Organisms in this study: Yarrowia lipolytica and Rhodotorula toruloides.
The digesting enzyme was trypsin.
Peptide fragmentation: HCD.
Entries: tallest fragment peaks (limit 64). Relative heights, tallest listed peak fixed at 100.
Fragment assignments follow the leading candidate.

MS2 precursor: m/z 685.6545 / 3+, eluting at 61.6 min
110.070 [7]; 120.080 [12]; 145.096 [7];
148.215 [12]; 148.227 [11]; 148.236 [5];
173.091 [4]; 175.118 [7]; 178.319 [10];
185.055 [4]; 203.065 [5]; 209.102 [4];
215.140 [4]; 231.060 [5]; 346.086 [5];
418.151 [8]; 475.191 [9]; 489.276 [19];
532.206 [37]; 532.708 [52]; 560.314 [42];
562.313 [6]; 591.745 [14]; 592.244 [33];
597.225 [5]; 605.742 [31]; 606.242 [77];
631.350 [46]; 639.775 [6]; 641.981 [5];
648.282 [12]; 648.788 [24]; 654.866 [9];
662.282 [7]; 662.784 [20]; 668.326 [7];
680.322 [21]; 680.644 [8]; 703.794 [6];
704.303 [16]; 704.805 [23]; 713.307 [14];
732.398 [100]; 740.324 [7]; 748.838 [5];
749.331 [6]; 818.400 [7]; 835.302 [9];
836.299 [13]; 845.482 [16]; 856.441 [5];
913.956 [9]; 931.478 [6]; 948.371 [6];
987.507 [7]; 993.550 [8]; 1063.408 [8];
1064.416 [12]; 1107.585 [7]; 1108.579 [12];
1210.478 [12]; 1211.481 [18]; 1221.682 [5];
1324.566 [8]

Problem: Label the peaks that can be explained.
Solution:
* 732.398 = y7
* 631.350 = y6
* 560.314 = y5
* 532.206 = b9(2+)
* 605.742 = b10(2+)
* 489.276 = y4
* 1211.481 = b10 13C
* 845.482 = y8
* 1210.478 = b10
* 120.080 = Imm-F
* 835.302 = b7
* 1063.408 = b9
* 418.151 = b7(2+)
* 110.070 = Imm-H
* 1107.585 = y10
* 662.282 = b11(2+)
* 145.096 = internal-TA-28
* 175.118 = y1
* 703.794 = b12-18(2+)
* 948.371 = b8
* 231.060 = b2
* 203.065 = a2
* 597.225 = b10-17(2+)
* 346.086 = b3
* 173.091 = internal-TA
* 215.140 = internal-IT

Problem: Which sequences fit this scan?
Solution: DDDTNHHIDFITAASNLR (0.99)

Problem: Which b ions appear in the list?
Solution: b2, b3, b7, b8, b9, b10 and b11.

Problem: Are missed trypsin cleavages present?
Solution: Missed cleavages: none.